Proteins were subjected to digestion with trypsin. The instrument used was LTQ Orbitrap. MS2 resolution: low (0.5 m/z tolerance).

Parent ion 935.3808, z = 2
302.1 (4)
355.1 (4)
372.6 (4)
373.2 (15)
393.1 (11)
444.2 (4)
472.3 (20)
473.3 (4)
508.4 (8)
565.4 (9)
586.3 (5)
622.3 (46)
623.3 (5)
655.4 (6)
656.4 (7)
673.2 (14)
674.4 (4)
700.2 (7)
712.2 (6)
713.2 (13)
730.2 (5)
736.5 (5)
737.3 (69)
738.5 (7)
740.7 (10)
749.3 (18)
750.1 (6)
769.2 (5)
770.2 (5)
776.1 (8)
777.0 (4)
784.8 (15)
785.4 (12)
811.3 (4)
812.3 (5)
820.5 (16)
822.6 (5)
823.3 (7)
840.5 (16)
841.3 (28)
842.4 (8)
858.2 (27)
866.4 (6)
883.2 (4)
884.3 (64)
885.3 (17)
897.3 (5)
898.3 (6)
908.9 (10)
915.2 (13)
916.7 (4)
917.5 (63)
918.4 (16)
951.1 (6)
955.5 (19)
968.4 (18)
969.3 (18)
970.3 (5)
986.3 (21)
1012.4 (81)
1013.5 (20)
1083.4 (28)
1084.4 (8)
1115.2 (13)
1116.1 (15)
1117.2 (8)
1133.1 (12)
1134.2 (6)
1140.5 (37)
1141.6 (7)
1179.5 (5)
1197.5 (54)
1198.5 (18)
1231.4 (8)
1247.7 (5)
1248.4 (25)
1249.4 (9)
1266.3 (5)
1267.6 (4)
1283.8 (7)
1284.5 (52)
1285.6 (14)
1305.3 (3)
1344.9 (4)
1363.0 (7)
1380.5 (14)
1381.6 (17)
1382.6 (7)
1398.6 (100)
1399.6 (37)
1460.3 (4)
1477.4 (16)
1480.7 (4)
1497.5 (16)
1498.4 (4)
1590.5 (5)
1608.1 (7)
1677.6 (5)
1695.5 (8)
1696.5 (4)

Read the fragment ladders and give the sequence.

From precursor m/z 935.3808 and charge 2+, the neutral mass comes to 1868.747 Da.

y ions, from the C-terminus, starting at water plus a proton (19.018):
y(n) 393.1: +374.1 = an unresolved gap
y(n) 565.4: +172.3 = possibly A + T, or D + G (order not shown)
y(n) 622.3: +56.9 = G
y(n) 737.3: +115.0 = D
y(n) 884.3: +147.0 = F
y(n) 955.5: +71.2 = A
y(n) 1012.4: +56.9 = G
y(n) 1083.4: +71.0 = A
y(n) 1140.5: +57.1 = G
y(n) 1197.5: +57.0 = G
y(n) 1284.5: +87.0 = S
y(n) 1398.6: +114.1 = N
y(n) 1497.5: +98.9 = V
From the last y ion to the whole peptide (MH+): 372.3 = possibly W + W

b-ion series, N-terminus onward, starting at 1.007 (a proton):
b(n) 302.1: +301.1 = possibly D + W (order not shown)
b(n) 373.2: +71.1 = A
b(n) 472.3: +99.1 = V
b(n) 586.3: +114.0 = N
b(n) 673.2: +86.9 = S
b(n) 730.2: +57.0 = G
b(n) 858.2: +128.0 = possibly K/Q, or A + G (order not shown)
b(n) 915.2: +57.0 = G
b(n) 986.3: +71.1 = A
b(n) 1248.4: +262.1 = possibly D + F, or D + M(+15.99), or M + M, or V + Y (order not shown)

Partial sequence: [gap 301.1]AVNSGGAGAFDG[gap 172.3][gap 374.1].

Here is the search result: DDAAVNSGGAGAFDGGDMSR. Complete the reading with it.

The gap of 301.1 is DDA, calculated 301.091.
The gap of 172.3 is GD, calculated 172.048.
The gap of 374.1 is MSR, calculated 374.174.
Peptide mass: 1868.760 Da (calculated).

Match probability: 0.99
Explained peaks:
- y3 +MSR, 393.1
- y5 +GD, 565.4
- y6 +G, 622.3
- y7 +D, 737.3
- y8 +F, 884.3
- y9 +A, 955.5
- y10 +G, 1012.4
- y11 +A, 1083.4
- y12 +G, 1140.5
- y13 +G, 1197.5
- y14 +S, 1284.5
- y15 +N, 1398.6
- y16 +V, 1497.5
- y16 2+, 749.3
- y17 2+ +A, 784.8
- y18 2+ +A, 820.5
- b3 +DDA, 302.1
- b4 +A, 373.2
- b5 +V, 472.3
- b6 +N, 586.3
- b7 +S, 673.2
- b8 +G, 730.2
- b10 +GA, 858.2
- b11 +G, 915.2
- b12 +A, 986.3
- b14 +FD, 1248.4
- y8-H2O, 866.4
- y13-H2O, 1179.5
- y14-NH3, 1267.6
- y15-H2O, 1380.5
- y15-NH3, 1381.6
- y17-H2O 2+, 776.1
- b4-H2O, 355.1
- b7-H2O, 655.4
- b8-H2O, 712.2
- b8-NH3, 713.2
- b10-NH3, 841.3
- b11-H2O, 897.3
- b11-NH3, 898.3
- b12-H2O, 968.4
- b12-NH3, 969.3
- b19-H2O, 1677.6
- a5, 444.2
- b5 isotope, 473.3
- y6 isotope, 623.3
- b7 isotope, 674.4
- y7 isotope, 738.5
- b10-NH3 isotope, 842.4
- y8 isotope, 885.3
- b12-NH3 isotope, 970.3
- y10 isotope, 1013.5
- y11 isotope, 1084.4
- y12 isotope, 1141.6
- y13 isotope, 1198.5
- b14 isotope, 1249.4
- y14 isotope, 1285.6
- y15-NH3 isotope, 1382.6
- y15 isotope, 1399.6
- y16 isotope, 1498.4